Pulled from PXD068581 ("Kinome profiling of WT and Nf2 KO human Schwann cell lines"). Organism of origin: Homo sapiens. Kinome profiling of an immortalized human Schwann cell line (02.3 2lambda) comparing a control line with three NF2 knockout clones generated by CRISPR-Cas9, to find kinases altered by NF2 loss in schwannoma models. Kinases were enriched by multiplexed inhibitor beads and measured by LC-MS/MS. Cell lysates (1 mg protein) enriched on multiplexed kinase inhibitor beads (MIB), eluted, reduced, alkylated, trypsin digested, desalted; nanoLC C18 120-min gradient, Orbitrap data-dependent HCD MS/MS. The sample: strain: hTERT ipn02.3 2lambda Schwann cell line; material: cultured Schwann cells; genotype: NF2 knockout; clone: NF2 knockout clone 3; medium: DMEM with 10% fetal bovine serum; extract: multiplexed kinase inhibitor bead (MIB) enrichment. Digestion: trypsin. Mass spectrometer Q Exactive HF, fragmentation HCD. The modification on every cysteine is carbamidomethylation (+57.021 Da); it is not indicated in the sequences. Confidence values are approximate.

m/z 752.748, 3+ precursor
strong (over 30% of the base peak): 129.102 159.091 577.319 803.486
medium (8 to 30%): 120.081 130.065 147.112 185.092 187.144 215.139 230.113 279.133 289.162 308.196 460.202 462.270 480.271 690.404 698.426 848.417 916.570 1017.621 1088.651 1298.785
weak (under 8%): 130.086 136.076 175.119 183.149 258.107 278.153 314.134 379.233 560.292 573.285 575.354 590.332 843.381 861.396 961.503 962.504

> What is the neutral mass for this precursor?
From (m/z − 1.00728) × 3 we get 2255.222 Da.

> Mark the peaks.
y(1) +R (175.119); y(4) +PHA (480.271); y(5) +P (577.319); y(5)(2+) (289.162); y(6) +I (690.404); y(7) +L (803.486); y(8) +I (916.570); y(9) +T (1017.621); y(10) +A (1088.651); y(12) +PL (1298.785); y(13)(2+) +P (698.426); b(4) (460.202); b(5) +L (573.285); b(8) +SSN (861.396); y(5)-NH3 (560.292); b(2)-H2O (185.092); b(3)-NH3 (314.134); b(8)-H2O (843.381); internal-TI-CO (187.144); internal-TI (215.139); internal-TQ (230.113); internal-QE (258.107); internal-PPL (308.196); internal-PPLA (379.233)

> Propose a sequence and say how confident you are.
  TTQELSSNPPLATILIPPHAR 99%

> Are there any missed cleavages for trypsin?
No.